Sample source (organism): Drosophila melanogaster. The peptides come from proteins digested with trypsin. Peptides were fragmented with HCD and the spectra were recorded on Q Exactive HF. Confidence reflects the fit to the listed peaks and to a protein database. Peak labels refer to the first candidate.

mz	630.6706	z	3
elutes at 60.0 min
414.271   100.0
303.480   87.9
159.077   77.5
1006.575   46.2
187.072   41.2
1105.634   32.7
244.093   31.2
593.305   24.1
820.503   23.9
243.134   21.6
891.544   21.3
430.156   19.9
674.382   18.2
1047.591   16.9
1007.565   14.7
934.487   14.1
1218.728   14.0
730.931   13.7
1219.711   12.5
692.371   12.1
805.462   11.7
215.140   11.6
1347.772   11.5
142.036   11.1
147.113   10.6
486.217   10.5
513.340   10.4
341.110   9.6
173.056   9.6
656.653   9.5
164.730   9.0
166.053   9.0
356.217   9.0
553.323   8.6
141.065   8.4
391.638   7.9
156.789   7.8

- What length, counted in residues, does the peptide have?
  The peptide is 19 residues long.

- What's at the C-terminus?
  That is lysine (K).

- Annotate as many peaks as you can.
  147.113: y1, 414.271: y4, 513.340: y5, 820.503: y8, 891.544: y9, 1006.575: y10, 1105.634: y11, 553.323: y11++, 1218.728: y12, 1347.772: y13, 674.382: y13++, 730.931: y14++, 187.072: b2, 430.156: b5, 341.110: b4-H2O, 159.077: a2, 173.056: int(DG), 215.140: int(LE-CO), 243.134: int(LE), 244.093: int(ADG), 356.217: int(LEL)

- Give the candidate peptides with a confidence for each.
  DADGALELVDAGHLVPGLK (almost certain, 99%)

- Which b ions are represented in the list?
  b2 and b5.

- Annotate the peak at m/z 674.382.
  Peak m/z 674.382 -> y13++: the last 13 residues (ELVDAGHLVPGLK), charge 2+.

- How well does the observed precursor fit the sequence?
  m/z calculated: 630.6704. Resulting error: +0.3 ppm.

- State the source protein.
  tRNA (cytosine(34)-C(5))-methyltransferase (Nsun2, Q9W4M9), residues 340 to 358.